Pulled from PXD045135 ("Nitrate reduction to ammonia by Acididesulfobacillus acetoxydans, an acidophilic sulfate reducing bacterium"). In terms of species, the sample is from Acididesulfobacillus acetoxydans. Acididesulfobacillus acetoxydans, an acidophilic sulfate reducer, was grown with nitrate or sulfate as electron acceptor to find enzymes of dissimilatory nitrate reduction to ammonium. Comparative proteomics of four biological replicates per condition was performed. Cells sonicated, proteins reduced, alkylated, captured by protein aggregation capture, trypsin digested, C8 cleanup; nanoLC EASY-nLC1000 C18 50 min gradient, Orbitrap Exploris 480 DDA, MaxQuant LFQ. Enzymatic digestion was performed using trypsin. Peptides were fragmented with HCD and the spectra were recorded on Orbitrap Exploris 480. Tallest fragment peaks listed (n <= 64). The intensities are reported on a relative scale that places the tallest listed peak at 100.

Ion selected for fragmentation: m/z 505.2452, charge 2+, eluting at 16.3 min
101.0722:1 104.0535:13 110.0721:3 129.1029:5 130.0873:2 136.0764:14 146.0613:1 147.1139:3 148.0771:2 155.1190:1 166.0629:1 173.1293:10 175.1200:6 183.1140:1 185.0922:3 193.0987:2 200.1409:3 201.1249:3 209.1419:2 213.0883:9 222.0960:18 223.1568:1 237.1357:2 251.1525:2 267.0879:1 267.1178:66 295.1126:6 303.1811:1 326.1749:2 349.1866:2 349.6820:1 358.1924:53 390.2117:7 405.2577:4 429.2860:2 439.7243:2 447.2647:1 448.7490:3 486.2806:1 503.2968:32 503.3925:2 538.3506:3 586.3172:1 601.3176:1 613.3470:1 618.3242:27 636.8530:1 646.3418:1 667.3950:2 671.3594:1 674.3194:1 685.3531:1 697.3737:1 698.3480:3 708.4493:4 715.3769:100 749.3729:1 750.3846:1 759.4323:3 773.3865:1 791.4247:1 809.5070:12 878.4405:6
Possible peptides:
1. MYPDLSQR 99%
Modifications: none
Molecular formula: C43H68N12O14S
Theoretical neutral mass: 1008.4699 Da
Bond coverage: 7 of 7
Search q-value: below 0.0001
Stretches of unproven order: none
Peak identities:
- 101.0722: Imm-Q
- 104.0535: Imm-M
- 136.0764: Imm-Y
- 173.1293: LS-CO internal
- 175.1200: y1+
- 183.1140: LS-H2O internal
- 185.0922: PD-CO internal
- 201.1249: LS internal
- 213.0883: PD internal
- 267.1178: a2+
- 295.1126: b2+
- 303.1811: y2+
- 326.1749: PDL internal
- 349.1866: y6-H2O++
- 349.6820: y6-NH3++
- 358.1924: y6++
- 390.2117: y3+
- 439.7243: y7++
- 503.2968: y4+
- 618.3242: y5+
- 697.3737: y6-H2O+
- 698.3480: y6-NH3+
- 715.3769: y6+
- 878.4405: y7+